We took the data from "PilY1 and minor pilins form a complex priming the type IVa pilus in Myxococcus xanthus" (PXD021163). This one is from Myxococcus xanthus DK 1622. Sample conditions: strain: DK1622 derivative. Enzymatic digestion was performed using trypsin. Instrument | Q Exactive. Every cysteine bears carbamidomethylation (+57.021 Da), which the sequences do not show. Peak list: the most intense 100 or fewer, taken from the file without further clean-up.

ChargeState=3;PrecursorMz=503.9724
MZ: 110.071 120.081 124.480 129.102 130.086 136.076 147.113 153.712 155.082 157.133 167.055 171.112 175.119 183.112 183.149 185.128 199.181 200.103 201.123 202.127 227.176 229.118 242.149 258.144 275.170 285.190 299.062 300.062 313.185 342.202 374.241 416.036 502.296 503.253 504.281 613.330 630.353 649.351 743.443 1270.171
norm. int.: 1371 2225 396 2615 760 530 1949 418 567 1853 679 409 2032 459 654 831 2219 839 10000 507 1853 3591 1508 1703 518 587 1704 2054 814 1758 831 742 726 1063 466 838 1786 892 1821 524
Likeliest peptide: DLLLAGALLQQVQK (very strong)
Modified residues: none; Molecular formula: C68H120N18O20; Theoretical neutral mass: 1508.8926 Da; Backbone bonds with an ion: 8 of 13; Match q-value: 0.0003; Source protein: OB-fold nucleic acid binding domain protein (MXAN_2808, Q1D8J8); Measured neutral mass: 1508.895 Da
What each peak is: 129.102: y1-H2O; 130.086: y1-NH3; 147.113: y1; 157.133: internal LA-CO; 185.128: internal LA; 199.181: internal LL-CO; 200.103: internal AGA; 201.123: a2; 202.127: a2 iso1; 227.176: internal LL; 229.118: b2; 242.149: internal LQ; 258.144: y2-NH3; 275.170: y2; 313.185: internal LAGA; 342.202: b3; 374.241: y3; 502.296: y4; 613.330: y5-NH3; 630.353: y5; 743.443: y6